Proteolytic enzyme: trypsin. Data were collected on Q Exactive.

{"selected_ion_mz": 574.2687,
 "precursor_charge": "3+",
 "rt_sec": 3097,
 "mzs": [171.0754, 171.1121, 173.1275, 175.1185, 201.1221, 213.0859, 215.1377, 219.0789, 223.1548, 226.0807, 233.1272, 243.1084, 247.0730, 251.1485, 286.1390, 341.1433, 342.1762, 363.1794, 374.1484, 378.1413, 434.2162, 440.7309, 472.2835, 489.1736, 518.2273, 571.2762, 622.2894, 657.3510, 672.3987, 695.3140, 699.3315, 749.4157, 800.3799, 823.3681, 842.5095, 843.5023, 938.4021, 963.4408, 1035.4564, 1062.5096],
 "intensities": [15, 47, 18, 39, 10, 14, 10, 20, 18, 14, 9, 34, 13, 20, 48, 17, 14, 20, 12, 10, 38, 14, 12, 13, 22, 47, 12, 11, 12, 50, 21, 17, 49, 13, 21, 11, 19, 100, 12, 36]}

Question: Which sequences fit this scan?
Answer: VADMNQVYTQHAGMR - high

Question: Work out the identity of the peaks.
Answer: b2 171.1121 | y1 175.1185 | internal-DM-CO 219.0789 | internal-NQ 243.1084 | internal-DM 247.0730 | b3 286.1390 | internal-NQV 342.1762 | y3 363.1794 | internal-MNQ 374.1484 | y4 434.2162 | internal-DMNQ 489.1736 | y5 571.2762 | y6 699.3315 | y7 800.3799 | y8 963.4408 | y9 1062.5096

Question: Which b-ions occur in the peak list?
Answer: b2 and b3.